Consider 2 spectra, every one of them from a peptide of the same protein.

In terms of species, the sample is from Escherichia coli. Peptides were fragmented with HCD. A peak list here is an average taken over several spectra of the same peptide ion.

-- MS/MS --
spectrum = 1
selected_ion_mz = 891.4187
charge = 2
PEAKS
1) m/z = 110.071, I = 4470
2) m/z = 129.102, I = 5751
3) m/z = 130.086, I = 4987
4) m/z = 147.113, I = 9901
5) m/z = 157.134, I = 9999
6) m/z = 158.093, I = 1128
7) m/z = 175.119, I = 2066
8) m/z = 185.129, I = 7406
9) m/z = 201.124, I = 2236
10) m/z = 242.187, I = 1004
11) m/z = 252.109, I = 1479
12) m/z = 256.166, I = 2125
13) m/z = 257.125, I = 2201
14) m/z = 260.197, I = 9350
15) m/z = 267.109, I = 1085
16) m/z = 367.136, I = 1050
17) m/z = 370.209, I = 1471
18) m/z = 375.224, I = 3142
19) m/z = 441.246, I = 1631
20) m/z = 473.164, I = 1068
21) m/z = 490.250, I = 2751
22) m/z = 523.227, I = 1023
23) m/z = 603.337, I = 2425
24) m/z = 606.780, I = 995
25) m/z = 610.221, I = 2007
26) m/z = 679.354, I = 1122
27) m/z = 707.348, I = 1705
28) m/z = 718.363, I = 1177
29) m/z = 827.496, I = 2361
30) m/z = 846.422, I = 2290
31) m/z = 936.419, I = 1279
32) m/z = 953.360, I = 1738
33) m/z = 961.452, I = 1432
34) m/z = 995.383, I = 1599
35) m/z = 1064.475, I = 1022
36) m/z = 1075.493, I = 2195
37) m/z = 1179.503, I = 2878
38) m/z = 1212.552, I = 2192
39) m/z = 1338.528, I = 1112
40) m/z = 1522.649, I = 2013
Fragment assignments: y(1) (147.113), y(2) (260.197), y(3) (375.224), y(4) (490.250), y(5) (603.337), y(6) (718.363), y(8) (846.422), y(9) (961.452), y(10) (1075.493), y(11) (1212.552), y(11)++ (606.780), b(2) (185.129), b(3) (256.166), b(4) (370.209), b(5) (441.246), b(7) (707.348), b(9) (936.419), b(11) (1064.475), b(12) (1179.503), b(15) (1522.649), y(1)-H2O (129.102), y(1)-NH3 (130.086), y(2)-H2O (242.187), a(2) (157.134), a(7) (679.354), HN internal (252.109), ANA internal (257.125), EH internal (267.109), HND internal (367.136), Imm-H (110.071)
Proposed peptide: AIANAEHNDGADIDDLK (99%)

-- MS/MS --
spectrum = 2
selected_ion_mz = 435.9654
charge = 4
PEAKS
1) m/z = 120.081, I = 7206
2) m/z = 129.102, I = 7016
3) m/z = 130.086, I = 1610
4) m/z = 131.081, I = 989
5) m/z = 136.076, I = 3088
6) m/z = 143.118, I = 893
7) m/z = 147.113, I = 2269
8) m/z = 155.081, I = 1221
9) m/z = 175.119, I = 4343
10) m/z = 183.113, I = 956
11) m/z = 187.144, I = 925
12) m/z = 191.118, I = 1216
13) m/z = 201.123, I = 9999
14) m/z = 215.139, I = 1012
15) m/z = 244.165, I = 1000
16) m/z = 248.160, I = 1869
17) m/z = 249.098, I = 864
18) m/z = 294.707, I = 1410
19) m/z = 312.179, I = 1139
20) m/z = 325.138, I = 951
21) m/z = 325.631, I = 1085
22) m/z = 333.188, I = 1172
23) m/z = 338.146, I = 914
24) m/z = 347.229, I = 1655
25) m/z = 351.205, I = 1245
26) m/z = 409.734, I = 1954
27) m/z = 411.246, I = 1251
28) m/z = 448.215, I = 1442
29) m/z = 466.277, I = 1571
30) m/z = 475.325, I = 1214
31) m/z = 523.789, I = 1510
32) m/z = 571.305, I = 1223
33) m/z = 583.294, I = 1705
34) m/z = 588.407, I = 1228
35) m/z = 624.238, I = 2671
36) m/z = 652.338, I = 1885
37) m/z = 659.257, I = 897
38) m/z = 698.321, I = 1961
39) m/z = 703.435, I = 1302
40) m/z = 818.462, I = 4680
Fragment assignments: y(1) (147.113), y(2) (248.160), y(3) (347.229), y(4) (475.325), y(5) (588.407), y(5)++ (294.707), y(6) (703.435), y(7) (818.462), y(7)++ (409.734), y(8)++ (466.277), y(9)++ (523.789), b(3) (338.146), b(6) (624.238), y(1)-H2O (129.102), y(1)-NH3 (130.086)
Proposed peptide: AEHNDGADIDDLKVTK (99%)

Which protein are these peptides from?
Large ribosomal subunit protein uL22 (rplV, P61175).

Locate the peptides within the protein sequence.
AIANAEHNDGADIDDLK (54-70), AEHNDGADIDDLKVTK (58-73).

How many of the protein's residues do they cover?
The peptides cover 20 of the 110 residues, i.e. 18%.